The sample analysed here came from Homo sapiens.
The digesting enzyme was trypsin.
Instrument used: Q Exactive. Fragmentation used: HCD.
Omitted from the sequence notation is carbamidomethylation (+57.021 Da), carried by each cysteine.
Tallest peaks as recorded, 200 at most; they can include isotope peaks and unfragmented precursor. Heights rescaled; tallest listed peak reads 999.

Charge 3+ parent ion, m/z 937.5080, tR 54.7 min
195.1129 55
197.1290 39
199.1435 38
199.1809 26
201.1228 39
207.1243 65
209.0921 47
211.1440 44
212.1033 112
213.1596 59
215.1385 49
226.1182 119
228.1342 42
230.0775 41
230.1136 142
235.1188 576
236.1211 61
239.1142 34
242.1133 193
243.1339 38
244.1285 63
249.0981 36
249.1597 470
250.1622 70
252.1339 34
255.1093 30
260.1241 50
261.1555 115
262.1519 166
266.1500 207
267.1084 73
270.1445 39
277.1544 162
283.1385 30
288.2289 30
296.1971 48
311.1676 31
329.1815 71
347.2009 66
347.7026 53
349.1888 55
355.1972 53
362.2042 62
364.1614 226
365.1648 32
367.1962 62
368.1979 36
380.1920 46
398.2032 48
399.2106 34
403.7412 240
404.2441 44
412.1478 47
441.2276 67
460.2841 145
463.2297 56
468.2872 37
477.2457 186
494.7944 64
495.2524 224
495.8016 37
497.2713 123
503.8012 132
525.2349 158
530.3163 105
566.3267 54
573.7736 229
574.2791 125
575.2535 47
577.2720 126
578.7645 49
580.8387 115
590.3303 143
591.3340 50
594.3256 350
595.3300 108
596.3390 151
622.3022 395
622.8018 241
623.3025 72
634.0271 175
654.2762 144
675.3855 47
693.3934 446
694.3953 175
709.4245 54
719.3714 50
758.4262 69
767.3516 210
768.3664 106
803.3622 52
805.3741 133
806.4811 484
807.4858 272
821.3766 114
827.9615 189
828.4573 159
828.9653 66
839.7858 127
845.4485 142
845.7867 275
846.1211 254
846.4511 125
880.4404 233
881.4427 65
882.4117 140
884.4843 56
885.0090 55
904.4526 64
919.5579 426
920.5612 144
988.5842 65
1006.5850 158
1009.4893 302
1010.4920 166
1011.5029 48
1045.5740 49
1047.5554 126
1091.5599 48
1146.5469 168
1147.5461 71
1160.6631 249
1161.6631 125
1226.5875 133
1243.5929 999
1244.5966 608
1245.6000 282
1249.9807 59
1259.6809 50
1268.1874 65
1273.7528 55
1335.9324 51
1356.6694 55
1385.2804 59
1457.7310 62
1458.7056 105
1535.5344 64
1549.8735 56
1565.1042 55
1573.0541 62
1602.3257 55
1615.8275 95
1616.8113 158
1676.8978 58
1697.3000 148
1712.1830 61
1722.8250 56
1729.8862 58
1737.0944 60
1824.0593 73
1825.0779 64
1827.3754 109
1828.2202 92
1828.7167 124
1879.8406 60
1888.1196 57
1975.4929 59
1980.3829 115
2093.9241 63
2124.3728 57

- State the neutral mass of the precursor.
  M = (m/z − 1.00728) × 3 = 2809.502 Da.

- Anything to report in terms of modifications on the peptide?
  Yes, this peptide has dioxidation on M22.

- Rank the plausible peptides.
  1. YLPPATQVVLISATLPHEILEM[Dioxidation]TNK (prob. 90%)

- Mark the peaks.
  242.1133 -> internal-SAT-H2O, 244.1285 -> y2-NH3, 249.1597 -> a2, 250.1622 -> a2 isotope, 252.1339 -> internal-PAT-H2O, 260.1241 -> internal-SAT, 261.1555 -> y2, 266.1500 -> internal-PPA, 270.1445 -> internal-PAT, 277.1544 -> b2, 329.1815 -> internal-TQV, 362.2042 -> y3, 364.1614 -> internal-PHE, 365.1648 -> internal-PHE isotope, 367.1962 -> internal-PPAT, 380.1920 -> internal-HEI, 398.2032 -> internal-PATQ, 477.2457 -> internal-LPHE, 495.2524 -> internal-PPATQ, 497.2713 -> internal-PATQV, 525.2349 -> y4, 573.7736 -> y9++, 574.2791 -> y9++ isotope, 590.3303 -> internal-PHEIL, 591.3340 -> internal-PHEIL isotope, 594.3256 -> internal-PPATQV, 595.3300 -> internal-PPATQV isotope, 596.3390 -> internal-PATQVV, 622.3022 -> y10++, 622.8018 -> y10++ isotope, 623.3025 -> y10++ 2nd isotope, 654.2762 -> y5, 719.3714 -> internal-PHEILE, 767.3516 -> y6, 880.4404 -> y7, 881.4427 -> y7 isotope, 1009.4893 -> y8, 1010.4920 -> y8 isotope, 1011.5029 -> y8 2nd isotope, 1146.5469 -> y9, 1147.5461 -> y9 isotope, 1226.5875 -> y10-NH3, 1243.5929 -> y10, 1244.5966 -> y10 isotope, 1245.6000 -> y10 2nd isotope, 1356.6694 -> y11, 1457.7310 -> y12, 1549.8735 -> b15-H2O, 1615.8275 -> y14